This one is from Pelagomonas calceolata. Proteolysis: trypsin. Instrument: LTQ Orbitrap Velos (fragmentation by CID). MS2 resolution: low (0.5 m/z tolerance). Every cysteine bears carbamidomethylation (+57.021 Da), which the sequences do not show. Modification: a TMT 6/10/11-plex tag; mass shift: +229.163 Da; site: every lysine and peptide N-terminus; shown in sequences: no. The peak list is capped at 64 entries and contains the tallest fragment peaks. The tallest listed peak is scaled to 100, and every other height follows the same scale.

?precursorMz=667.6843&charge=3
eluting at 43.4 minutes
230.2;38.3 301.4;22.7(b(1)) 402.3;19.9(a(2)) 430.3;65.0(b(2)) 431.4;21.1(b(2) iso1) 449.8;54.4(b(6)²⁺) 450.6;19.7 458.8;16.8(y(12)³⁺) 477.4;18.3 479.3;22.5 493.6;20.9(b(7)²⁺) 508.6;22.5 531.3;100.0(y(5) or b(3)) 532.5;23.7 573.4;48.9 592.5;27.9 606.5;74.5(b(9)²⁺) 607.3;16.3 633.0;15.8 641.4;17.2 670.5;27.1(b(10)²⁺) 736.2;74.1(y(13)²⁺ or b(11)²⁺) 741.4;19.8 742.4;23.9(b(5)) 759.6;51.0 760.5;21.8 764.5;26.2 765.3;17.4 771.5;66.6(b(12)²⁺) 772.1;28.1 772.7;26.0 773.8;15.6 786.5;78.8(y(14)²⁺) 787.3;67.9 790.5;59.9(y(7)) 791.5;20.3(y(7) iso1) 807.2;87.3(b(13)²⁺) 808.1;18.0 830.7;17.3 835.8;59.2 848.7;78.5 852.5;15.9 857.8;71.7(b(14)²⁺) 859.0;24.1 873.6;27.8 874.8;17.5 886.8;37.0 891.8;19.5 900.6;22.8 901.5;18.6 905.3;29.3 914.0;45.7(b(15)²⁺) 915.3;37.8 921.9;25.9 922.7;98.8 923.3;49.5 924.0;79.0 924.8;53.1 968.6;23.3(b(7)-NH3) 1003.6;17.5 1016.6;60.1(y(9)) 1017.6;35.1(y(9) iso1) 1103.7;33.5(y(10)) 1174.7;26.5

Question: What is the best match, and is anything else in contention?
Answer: AETPNRSPEQMAATLR
Est. probability: 99%

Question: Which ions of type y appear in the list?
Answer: y7, y9, y10, y12 and y14.

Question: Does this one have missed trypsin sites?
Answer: The peptide has 1, after R6.